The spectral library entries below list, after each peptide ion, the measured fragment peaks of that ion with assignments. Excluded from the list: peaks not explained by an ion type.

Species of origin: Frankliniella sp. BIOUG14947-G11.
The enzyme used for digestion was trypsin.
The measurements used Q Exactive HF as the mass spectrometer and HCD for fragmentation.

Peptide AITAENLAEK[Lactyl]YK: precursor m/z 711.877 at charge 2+
129.102(274) "y1-H2O"
130.086(98) "y1-NH3"
136.076(137) "immonium Y"
145.097(244) "int TA-CO"
147.113(224) "y1"
157.133(999) "a2"
173.092(302) "int TA"
185.128(668) "b2"
215.139(81) "int IT"
268.165(230) "b3-H2O"
286.176(257) "b3"
302.134(77) "int TAE"
310.176(206) "y2"
339.203(160) "b4-H2O"
357.214(130) "b4"
510.291(258) "y3"
582.281(65) "b6-H2O"
639.335(187) "y4"
702.875(77) "p-H2O^2"
823.453(290) "y6"
937.500(474) "y7"
1048.531(83) "y8-H2O"
1066.539(553) "y8"
1137.573(362) "y9"
1238.620(733) "y10"
Confidence: good

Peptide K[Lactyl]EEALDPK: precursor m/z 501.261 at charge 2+
129.102(280) "y1-H2O"
130.086(46) "y1-NH3"
147.113(209) "y1"
173.128(131) "a1"
226.155(211) "y2-H2O"
244.165(999) "y2"
302.171(106) "a2"
312.154(83) "b2-H2O"
330.166(217) "b2"
429.197(61) "int EALD"
459.208(147) "b3"
530.245(82) "b4"
672.354(128) "y6"
758.354(64) "b6"
801.392(55) "y7"
Confidence: good

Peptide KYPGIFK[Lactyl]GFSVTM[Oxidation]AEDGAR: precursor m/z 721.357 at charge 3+
120.081(735) "immonium F"
136.076(783) "immonium Y"
155.081(90) "int PG"
173.129(153) "int VT-CO"
175.119(196) "y1"
201.123(128) "int VT"
233.128(92) "int YP-CO"
261.123(172) "int YP"
268.165(211) "int PGI"
292.165(249) "b2"
303.177(311) "y3"
405.214(135) "int FK[Lactyl]G"
415.236(109) "int PGIF"
418.204(250) "y4"
433.686(458) "y8^2"
547.244(365) "y5"
559.322(191) "b5"
615.345(138) "int PGIFK[Lactyl]"
618.284(916) "y6"
672.372(94) "int PGIFK[Lactyl]G"
701.320(204) "y7-CH4SO"
706.386(116) "b6"
765.318(514) "y7"
802.367(590) "y14^2"
866.366(999) "y8"
901.431(235) "y9-CH4SO"
903.952(187) "y17-CH4SO^2"
935.947(148) "y17^2"
963.525(194) "b8"
965.437(240) "y9"
988.464(92) "y10-CH4SO"
1052.474(267) "y10"
1110.579(201) "b9"
1197.618(161) "b10"
1199.518(121) "y11"
1256.550(167) "y12"
1296.686(118) "b11"
Confidence: good